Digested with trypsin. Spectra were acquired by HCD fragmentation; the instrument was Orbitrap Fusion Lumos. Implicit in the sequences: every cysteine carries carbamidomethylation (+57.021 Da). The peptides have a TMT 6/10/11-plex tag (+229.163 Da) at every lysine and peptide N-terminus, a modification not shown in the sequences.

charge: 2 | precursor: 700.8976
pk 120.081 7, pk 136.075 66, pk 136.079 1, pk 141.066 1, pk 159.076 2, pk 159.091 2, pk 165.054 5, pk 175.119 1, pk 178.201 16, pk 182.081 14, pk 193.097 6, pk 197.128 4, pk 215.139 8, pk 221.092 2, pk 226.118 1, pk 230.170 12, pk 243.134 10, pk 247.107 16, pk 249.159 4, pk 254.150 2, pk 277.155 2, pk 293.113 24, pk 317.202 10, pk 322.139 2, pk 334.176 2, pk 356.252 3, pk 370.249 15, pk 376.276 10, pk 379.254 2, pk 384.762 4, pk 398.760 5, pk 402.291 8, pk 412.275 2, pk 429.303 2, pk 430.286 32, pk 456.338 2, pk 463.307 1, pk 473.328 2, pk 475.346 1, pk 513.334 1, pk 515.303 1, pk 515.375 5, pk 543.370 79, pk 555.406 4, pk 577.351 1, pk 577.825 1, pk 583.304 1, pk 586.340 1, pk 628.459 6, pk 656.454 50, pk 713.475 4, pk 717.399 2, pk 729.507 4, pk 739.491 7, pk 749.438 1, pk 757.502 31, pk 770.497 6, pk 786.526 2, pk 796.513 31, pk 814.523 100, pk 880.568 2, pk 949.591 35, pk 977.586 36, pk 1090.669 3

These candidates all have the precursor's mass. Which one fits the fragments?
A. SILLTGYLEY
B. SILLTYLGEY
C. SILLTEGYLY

Choose A, SILLTGYLEY.

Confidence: 99%
Fragment annotation: b6 (814.523), b3 (543.370), imm. Y (136.075), b4 (656.454), b7 (977.586), a7 (949.591), b2 (430.286), b5 (757.502), b6-H2O (796.513), y2-H2O (293.113), y1 (182.081), intact tag (230.170), internal-LE (243.134), b1 (317.202), a2 (402.291), internal-LT (215.139), b5-H2O (739.491), internal-GY-CO (193.097), a4 (628.459), a3 (515.375), internal-LT-H2O (197.128), internal-YL-CO (249.159), a5 (729.507), b8 (1090.669), b2-H2O (412.275), a6 (786.526), internal-GY (221.092), internal-TGY (322.139), internal-YL (277.155), internal-GYL (334.176), internal-TG (159.076), internal-TG-H2O (141.066)